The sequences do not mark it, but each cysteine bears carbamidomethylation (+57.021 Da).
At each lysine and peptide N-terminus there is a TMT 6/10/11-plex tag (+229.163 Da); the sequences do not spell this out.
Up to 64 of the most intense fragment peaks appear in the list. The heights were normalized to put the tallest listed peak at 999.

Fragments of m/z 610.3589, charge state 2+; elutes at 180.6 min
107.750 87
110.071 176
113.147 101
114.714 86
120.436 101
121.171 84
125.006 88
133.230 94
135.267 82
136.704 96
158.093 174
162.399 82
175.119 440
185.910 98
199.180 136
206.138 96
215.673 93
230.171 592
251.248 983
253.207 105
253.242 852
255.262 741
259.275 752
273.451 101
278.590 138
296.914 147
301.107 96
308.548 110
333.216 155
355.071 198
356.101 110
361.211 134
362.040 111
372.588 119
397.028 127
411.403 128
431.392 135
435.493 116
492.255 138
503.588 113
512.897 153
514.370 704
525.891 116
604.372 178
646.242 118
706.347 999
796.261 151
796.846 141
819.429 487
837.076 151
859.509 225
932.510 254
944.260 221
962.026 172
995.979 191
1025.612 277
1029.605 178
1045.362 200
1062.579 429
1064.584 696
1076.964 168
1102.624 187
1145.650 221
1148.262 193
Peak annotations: y1-NH3+ = 158.093, y1+ = 175.119, whole tag = 230.171, a1+ = 333.216, b1+ = 361.211, b2+ = 492.255, y4+ = 514.370, b4+ = 706.347, b5+ = 819.429, y7+ = 859.509, b6+ = 932.510
Peptide: MMVDLLLR
Posterior probability: 0.98
Modified residues: only the fixed ones | Theoretical neutral mass: 1218.7031 Da | Error: +0.1 ppm | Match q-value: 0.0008 | Source protein: Uncharacterized protein (MGAL_10B005399, A0A8B6FD06) | Protein's organism: Mytilus galloprovincialis | Observed mass: 1218.703 Da | Order not fixed by the main ion series: V3-D4

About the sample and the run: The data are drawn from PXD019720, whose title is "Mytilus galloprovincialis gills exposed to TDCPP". Species sampled: Mytilus galloprovincialis. The sample: run type: fraction series; material: gills; mixed conditions: control, solvent control (acetone) and TDCPP 10 µg/L at 7 and 28 days; extract: high pH reversed-phase peptide fraction; fraction: fraction 8. The enzyme used for digestion was trypsin. Note that the instrument was LTQ Orbitrap Elite.